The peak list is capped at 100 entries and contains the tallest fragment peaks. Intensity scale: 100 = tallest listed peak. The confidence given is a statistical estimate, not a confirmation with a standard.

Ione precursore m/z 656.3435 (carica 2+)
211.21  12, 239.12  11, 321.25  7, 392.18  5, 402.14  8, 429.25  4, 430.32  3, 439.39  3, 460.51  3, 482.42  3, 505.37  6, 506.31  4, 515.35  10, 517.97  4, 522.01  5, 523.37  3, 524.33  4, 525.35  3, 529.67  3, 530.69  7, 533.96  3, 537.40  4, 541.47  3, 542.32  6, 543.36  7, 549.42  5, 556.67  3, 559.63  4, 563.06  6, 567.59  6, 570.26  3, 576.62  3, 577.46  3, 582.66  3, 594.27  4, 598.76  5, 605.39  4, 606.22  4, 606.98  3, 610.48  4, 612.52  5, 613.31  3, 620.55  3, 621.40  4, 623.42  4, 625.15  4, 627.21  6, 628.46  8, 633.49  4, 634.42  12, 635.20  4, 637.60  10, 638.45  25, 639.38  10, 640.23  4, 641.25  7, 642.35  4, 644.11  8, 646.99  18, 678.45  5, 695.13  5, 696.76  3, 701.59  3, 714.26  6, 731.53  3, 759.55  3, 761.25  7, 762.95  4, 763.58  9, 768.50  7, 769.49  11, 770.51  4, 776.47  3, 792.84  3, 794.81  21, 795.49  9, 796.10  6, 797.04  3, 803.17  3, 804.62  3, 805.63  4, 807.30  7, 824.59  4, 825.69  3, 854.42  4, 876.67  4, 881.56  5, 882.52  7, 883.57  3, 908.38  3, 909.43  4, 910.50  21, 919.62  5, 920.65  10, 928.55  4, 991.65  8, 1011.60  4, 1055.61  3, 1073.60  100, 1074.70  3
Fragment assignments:
y3 +SSK: 321.25
y4 +A: 392.18
y5 +I: 505.37
y6 +E: 634.42
y7 +E: 763.58
y8 +F: 910.50
y9 +Y: 1073.60
b2 +(+26)-VI: 239.12
b4 +YF: 549.42
b5 +E: 678.45
b7 +EI: 920.65
b8 +A: 991.65
y9-H2O: 1055.61
a2: 211.21
y9 isotope: 1074.70
Sequence: (+26)-VIYFEEIASSK (prob. 80%)

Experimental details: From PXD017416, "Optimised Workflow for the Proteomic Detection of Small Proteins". Taxon: Bacillus subtilis subsp. subtilis str. 168. Proteolytic enzyme: trypsin. Acquired with CID fragmentation. MS2 resolution: low (0.5 m/z tolerance).